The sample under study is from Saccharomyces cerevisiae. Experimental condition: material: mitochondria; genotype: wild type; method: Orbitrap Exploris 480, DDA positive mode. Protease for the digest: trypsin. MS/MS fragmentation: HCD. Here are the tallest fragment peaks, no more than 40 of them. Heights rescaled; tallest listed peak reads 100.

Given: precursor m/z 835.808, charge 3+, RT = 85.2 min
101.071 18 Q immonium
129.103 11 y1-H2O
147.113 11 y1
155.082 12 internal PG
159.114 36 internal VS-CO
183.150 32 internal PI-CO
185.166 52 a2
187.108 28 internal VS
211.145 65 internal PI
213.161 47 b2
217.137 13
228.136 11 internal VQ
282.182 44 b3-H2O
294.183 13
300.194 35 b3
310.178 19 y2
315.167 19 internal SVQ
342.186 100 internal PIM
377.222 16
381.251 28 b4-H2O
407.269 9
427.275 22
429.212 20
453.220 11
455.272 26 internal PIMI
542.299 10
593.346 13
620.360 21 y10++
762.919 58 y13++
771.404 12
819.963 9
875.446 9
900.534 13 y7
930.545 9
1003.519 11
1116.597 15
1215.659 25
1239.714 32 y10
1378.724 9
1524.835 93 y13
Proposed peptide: LVSVQPIMIPGMPLEHLQLVYK
Est. probability: 90%
Other candidates: nothing close
Formula: C117H193N27O29S2; Theoretical neutral mass: 2504.3899 Da; Bonds covered: 7 of 21; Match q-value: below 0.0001; Source protein: Inner membrane mitoribosome receptor MBA1, mitochondrial (MBA1, P38300); Protein positions: 176-197; Species: Saccharomyces cerevisiae